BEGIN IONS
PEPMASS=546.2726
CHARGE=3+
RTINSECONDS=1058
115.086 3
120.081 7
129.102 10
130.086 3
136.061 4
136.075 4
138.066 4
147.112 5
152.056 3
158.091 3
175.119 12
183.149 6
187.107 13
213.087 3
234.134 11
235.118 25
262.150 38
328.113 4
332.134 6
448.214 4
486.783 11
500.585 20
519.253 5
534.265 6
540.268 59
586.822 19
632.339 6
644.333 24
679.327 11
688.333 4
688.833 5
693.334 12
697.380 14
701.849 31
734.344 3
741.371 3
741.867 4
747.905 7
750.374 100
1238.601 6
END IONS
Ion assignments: y14^2 (750.374) | parent-H2O^3 (540.268) | y2 (262.150) | y13^2 (701.849) | b2 (235.118) | y12^2 (644.333) | y14^3 (500.585) | y11^2 (586.822) | y13-NH3^2 (693.334) | y1 (175.119) | b13-H2O^2 (679.327) | y9^2 (486.783) | b3-H2O (332.134) | y6 (632.339) | y5 (519.253) | b13^2 13C (688.833) | b13^2 (688.333) | y14-NH3^2 (741.867) | y4 (448.214) | internal PDD (328.113) | y14-H2O^2 (741.371) | internal PD (213.087) | y1-NH3 (158.091)
Proposed peptide: HPDDAEALRLAGESR
Confidence in the match: 0.99
Close rivals: none found
Monoisotopic mass: 1635.7965 Da
Intensity explained: 79%
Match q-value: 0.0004
From protein: MA superfamily peptidase (CCNA_01121, A0A0H3C5N3)
Taxon: Caulobacter vibrioides

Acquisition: Sample species: Caulobacter vibrioides NA1000. Conditions of this sample: strain: NA1000; material: cells; genotype: wild type; time: exponential phase; medium: PYE; extract: SCX fraction, IMAC phosphopeptide enrichment. Digestion was done with trypsin. Note that the data were acquired on Q Exactive with HCD fragmentation.